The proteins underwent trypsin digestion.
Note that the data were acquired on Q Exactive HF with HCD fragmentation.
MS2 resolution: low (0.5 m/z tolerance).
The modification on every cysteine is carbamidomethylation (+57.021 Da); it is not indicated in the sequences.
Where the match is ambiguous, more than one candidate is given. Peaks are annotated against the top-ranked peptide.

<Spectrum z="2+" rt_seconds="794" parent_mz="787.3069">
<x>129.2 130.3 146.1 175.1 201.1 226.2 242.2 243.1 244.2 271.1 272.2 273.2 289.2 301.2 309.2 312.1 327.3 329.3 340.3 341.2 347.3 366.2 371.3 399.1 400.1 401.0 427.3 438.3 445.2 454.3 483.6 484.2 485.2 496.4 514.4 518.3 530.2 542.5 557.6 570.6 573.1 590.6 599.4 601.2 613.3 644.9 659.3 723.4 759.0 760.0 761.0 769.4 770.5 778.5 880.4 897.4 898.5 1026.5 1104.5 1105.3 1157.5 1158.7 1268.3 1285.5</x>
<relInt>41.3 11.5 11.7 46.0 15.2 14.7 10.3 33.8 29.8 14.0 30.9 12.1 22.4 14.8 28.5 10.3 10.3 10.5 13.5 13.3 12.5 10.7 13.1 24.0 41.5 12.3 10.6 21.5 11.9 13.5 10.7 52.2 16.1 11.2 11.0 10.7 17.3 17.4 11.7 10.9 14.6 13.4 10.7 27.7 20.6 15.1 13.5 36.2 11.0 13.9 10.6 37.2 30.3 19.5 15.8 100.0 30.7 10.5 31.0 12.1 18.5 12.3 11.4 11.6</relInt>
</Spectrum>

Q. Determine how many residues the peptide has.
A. 13 residues in total.

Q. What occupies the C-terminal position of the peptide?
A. R (arginine).

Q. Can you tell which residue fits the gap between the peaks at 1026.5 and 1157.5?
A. Taking the difference yields 131.0, in agreement with methionine (M), residue mass 131.0.

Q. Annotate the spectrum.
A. y1 +R (175.1); y3 +HD (427.3); y4 +G (484.2); y8 (897.4); y9 +E (1026.5); y10 +M (1157.5); y11 +Q (1285.5); y12++ +C (723.4); b2 +QC (289.2); y8-NH3 (880.4); b2-H2O (271.1); b3-H2O (399.1); b3-NH3 (400.1); b4-H2O (530.2); b5-H2O (659.3); b2-NH3 or y2-H2O (272.2); p-H2O++ (778.5); b3-NH3 isotope (401.0); y4 isotope (485.2); y8 isotope (898.5); y10 isotope (1158.7)

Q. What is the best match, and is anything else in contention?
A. QCQMEPNSDGHDR
Est. probability: 99%
Other candidates: none in contention

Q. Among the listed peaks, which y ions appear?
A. y1, y3, y4, y8, y9, y10, y11 and y12.

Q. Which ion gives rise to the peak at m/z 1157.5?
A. m/z 1157.5: y10, the last 10 residues (MEPNSDGHDR), charge 1+.

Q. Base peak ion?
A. The peak at m/z 897.4 belongs to y8, i.e. the last 8 residues (PNSDGHDR), charge 1+.

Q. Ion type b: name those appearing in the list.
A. b2.